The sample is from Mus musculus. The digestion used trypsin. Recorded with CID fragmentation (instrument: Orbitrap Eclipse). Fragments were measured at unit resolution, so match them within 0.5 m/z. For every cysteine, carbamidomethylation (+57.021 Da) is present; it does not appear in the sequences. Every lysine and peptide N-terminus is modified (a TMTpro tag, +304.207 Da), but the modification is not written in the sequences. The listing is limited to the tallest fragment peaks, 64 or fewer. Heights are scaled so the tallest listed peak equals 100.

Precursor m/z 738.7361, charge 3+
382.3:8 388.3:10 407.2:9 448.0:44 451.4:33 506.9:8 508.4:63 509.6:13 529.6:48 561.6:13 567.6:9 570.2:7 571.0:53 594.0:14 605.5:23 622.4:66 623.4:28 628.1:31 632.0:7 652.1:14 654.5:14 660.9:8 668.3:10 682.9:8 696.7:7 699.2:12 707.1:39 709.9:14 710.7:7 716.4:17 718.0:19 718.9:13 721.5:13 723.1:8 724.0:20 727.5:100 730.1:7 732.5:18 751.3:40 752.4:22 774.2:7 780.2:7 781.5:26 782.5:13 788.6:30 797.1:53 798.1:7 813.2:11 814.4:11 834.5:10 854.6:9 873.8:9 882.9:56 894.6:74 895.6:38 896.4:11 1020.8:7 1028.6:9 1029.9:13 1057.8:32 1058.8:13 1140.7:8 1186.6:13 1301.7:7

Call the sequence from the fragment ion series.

The precursor sits at m/z 738.7361 with charge 3+, so the neutral mass is 2213.186 Da.

Here is the y series, read from the C-terminus and starting from water plus a proton (19.018):
y1 451.4: +432.4 = K(+304.21)
y2 508.4: +57.0 = G
y3 622.4: +114.0 = N
y4 751.3: +128.9 = E
y6 1028.6: +277.3 = a gap (could be N + Y, in either order)
From the final y ion to the full peptide (MH+): 1185.6 = a stretch that the mass alone does not identify

b-ion ladder, read starting at the N-terminus, from a single proton (1.007):
b? 668.3: +667.3 = a stretch that the mass alone does not identify
b? 781.5: +113.2 = L/I
b? 894.6: +113.1 = L/I
b? 1057.8: +163.2 = Y
b? 1186.6: +128.8 = possibly E

What the steps support is [667.3 Da]LLY[128.8 Da][277.3 Da]ENGK; they leave the rest open. Read L as L or I.

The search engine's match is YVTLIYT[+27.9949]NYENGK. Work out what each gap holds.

The gap of 667.3 is [+304.2071]-YVT, calculated 667.387.
The gap of 128.8 is T[+27.9949], calculated 129.043.
The gap of 277.3 is NY, calculated 277.106.
Its calculated mass is 2213.187 Da, and the precursor gives 2213.186.

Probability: 90%
Ions assigned: 448.0 b5^2 | 451.4 y1 | 508.4 y2 | 509.6 y2 M+1 | 529.6 b6^2 | 594.0 b7^2 | 622.4 y3 | 623.4 y3 M+1 | 660.9 y8^2 | 668.3 b3 | 732.5 b9^2 | 751.3 y4 | 752.4 y4 M+1 | 774.2 y10^2 | 781.5 b4 | 782.5 b4 M+1 | 797.1 b10^2 | 882.9 b12^2 | 894.6 b5 | 895.6 b5 M+1 | 1028.6 y6 | 1057.8 b6 | 1058.8 b6 M+1 | 1186.6 b7